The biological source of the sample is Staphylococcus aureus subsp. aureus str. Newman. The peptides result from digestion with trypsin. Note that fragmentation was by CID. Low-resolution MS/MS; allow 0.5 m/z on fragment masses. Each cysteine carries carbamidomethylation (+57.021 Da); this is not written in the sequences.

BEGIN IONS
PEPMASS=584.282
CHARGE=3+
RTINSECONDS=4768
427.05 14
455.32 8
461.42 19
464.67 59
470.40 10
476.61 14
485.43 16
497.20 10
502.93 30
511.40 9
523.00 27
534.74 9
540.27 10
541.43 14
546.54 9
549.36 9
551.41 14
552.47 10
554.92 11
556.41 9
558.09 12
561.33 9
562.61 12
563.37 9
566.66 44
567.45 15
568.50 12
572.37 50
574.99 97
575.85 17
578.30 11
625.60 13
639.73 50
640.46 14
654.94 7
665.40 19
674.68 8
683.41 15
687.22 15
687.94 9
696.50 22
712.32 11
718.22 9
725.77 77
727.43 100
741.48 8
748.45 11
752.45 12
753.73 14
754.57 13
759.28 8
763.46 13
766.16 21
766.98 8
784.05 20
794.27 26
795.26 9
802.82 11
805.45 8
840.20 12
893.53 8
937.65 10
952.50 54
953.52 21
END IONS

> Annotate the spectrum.
455.32 b4-H2O, 464.67 y11^3, 511.40 y8^2, 551.41 y4, 639.73 y10^2, 665.40 y5, 696.50 y11^2, 712.32 b6-H2O, 759.28 b12^2, 794.27 y6, 795.26 y6 isotope, 893.53 y7

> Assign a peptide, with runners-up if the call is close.
EDDIKEKVENWMSK (confidence 99%)

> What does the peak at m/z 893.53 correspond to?
m/z 893.53 is labelled y7, which refers to the last 7 residues (VENWMSK), charge 1+.

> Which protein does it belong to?
DEAD-box ATP-dependent RNA helicase CshA (cshA, Q99SH6), residues 379 to 392.

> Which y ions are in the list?
y4, y5, y6, y7, y8, y10 and y11.

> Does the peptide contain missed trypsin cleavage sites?
The enzyme failed to cut after K5 and K7, giving a count of 2.